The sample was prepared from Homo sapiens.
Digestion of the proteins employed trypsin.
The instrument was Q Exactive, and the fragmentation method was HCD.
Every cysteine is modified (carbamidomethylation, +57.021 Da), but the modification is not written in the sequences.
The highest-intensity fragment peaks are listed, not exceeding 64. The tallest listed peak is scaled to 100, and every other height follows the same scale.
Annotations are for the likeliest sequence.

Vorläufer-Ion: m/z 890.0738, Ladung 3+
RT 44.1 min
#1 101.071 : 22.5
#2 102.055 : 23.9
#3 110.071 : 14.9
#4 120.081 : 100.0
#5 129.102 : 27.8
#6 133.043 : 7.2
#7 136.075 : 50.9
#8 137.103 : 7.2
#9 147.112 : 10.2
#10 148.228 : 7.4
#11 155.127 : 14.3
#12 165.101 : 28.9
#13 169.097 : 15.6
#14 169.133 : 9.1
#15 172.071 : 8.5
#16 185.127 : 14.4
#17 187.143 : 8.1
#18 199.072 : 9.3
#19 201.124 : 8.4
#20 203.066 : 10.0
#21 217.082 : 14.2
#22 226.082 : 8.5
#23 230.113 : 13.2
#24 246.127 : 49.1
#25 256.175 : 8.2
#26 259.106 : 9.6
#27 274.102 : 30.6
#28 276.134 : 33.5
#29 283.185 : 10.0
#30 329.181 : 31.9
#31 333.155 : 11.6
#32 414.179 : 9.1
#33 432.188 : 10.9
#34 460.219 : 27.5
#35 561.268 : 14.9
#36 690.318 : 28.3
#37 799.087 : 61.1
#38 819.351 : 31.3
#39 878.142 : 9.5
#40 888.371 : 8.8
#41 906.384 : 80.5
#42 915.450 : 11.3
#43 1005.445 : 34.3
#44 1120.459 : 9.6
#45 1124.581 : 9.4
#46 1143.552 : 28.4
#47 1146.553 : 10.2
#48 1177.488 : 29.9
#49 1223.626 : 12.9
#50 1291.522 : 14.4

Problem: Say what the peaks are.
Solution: 185.127 is y1 +R[Label:13C(6)15N(4)] | 329.181 is y3 +GS | 460.219 is y4 +M | 561.268 is y5 +T | 690.318 is y6 +E | 819.351 is y7 +E | 906.384 is y8 +S | 1005.445 is y9 +V | 1120.459 is y10 +D | 1177.488 is y11 +G | 1291.522 is y12 +N | 276.134 is b2 +FQ | 333.155 is b3 +G | 888.371 is y8-H2O | 259.106 is b2-NH3 | 915.450 is b9-NH3 | 172.071 is internal NG | 199.072 is internal SE-H2O | 201.124 is internal LS | 217.082 is internal SE | 230.113 is internal TQ | 101.071 is imm(Q) | 102.055 is imm(E) | 120.081 is imm(F)

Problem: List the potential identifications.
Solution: FQGASNLTLSETQNGDVSEETMGSR[Label:13C(6)15N(4)] (secure)

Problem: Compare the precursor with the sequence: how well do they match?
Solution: Taking 890.0725 as the calculated m/z, the error equals +1.4 ppm.

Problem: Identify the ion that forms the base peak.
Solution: m/z 120.081 = imm(F); the immonium ion of phenylalanine.

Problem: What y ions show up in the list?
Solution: y1, y3, y4, y5, y6, y7, y8, y9, y10, y11 and y12.

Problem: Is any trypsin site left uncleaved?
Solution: Zero.